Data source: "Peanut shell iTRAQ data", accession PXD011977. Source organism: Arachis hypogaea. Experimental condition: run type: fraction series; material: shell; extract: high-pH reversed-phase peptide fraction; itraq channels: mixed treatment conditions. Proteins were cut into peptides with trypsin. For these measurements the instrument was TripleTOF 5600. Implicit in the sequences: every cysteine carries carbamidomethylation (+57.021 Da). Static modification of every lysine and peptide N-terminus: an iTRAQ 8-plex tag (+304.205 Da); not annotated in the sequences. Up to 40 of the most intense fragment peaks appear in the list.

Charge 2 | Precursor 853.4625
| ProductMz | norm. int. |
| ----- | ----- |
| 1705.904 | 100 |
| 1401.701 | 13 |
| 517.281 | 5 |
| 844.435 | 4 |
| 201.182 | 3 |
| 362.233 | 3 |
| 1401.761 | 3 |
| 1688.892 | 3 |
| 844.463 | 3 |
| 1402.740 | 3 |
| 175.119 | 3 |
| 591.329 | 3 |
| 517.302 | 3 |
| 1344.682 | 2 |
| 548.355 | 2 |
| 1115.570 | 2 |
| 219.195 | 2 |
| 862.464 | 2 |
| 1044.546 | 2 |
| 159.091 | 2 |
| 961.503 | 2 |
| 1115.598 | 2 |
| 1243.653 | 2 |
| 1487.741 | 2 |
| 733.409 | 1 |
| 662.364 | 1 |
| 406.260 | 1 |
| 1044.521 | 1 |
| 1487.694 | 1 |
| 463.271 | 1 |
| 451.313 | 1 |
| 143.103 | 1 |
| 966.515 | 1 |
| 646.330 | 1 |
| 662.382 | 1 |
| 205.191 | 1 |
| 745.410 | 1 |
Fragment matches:
y(1) +R: 175.12
y(4) +GWV: 517.28
y(5) +E: 646.33
y(6) +V: 745.41
y(7) +V: 844.46
y(9) +AE: 1044.55
y(10) +A: 1115.60
y(11) +Q: 1243.65
y(12) +T: 1344.68
b(1) +G: 362.23
b(3) +TQ: 591.33
b(4) +A: 662.38
b(5) +A: 733.41
b(6) +E: 862.46
b(6)-H2O: 844.44
precursor: 1705.90
imm W: 159.09
ID: GTQAAEVVEGWVR
Match confidence: 0.99
PTMs: only the fixed ones; Precursor mass error: +0.2 ppm; Cleavages seen: 10 of 12; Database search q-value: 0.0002; Neutral mass: 1704.910 Da